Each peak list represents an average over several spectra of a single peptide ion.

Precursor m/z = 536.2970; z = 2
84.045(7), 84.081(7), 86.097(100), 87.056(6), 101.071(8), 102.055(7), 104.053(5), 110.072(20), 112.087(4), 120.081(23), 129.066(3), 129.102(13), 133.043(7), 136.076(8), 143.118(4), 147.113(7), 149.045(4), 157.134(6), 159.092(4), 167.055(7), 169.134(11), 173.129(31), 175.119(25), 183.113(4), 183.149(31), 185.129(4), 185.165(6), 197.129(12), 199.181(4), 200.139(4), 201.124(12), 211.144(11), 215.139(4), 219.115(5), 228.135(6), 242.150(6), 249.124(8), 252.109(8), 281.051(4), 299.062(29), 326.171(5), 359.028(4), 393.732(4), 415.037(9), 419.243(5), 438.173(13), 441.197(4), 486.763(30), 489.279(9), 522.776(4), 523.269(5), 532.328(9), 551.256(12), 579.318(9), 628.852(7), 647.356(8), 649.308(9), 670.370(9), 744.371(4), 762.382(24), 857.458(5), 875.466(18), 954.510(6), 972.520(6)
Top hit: VPLDDIMLR
Reliability: 99%
Competing matches: none
Modified residues: none | Formula: C47H82N12O14S | Calculated monoisotopic mass: 1070.5794 Da | Matched intensity: 41% | Bonds covered: 7 of 8 | Order taken from the database: M7-L8
Fragment matches: imm. L/I (86.10), y8^2 (486.76), y1 (175.12), y6 (762.38), y7 (875.47), b2 (197.13), a2 (169.13), y4 (532.33), y5 (647.36), y8-H2O (954.51), y8 (972.52), int. PLD (326.17), y3 (419.24), imm. M (104.05), y7-H2O (857.46), y6-H2O (744.37), imm. R-NH3 (112.09), int. PLDD (441.20)

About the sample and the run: Source organism: Escherichia coli. Precursors were fragmented using HCD.